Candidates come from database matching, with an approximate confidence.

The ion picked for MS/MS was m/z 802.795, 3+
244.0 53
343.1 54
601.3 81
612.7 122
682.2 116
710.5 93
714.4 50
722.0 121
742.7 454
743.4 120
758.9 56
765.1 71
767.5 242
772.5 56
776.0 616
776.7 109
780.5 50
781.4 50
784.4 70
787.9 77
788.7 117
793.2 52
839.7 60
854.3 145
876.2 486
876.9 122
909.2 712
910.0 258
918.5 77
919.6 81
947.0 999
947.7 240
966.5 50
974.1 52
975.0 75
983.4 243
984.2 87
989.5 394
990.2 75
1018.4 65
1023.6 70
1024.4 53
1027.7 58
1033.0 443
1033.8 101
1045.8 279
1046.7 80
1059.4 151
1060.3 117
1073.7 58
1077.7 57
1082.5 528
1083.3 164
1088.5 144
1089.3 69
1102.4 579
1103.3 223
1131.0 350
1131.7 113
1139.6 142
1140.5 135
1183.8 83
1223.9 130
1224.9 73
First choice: GE(cam)VVEELRLTPVAARLGELLGK
ID confidence: outside chance, 35%
Other contenders: (cam)-GEVVEELRLTPVAARLGELLGK (outside chance, 30%); another sequence or form (outside chance, 35%)
The doubt is over which residue is modified.
Neutral mass: 2405.363 Da
Explained peaks under the best match: 244.0 is b2, 343.1 is b3, 612.7 is y12^2, 682.2 is b6-H2O or b12-NH3^2, 710.5 is y14-H2O^2, 722.0 is y20^3, 788.7 is y15-H2O^2, 839.7 is b15^2, 854.3 is y16^2, 918.5 is y17^2, 974.1 is y18-H2O^2, 983.4 is y18^2, 989.5 is b18^2, 1023.6 is y19-H2O^2, 1027.7 is y10, 1033.0 is y19^2, 1045.8 is b19^2, 1082.5 is b9 or y20^2, 1102.4 is b20^2, 1131.0 is b21^2, 1183.8 is b10, 1223.9 is y12, 1224.9 is y12 iso1

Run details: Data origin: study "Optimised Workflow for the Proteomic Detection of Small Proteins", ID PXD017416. Sample: Bacillus subtilis subsp. subtilis str. 168. Recorded for this sample: strain: 168 trp+; material: cells (intracellular proteins); extract: Lys-C digest; method: LTQ Orbitrap Elite, CID. These are CID spectra. Fragment masses are of low resolution, good to about 0.5 m/z.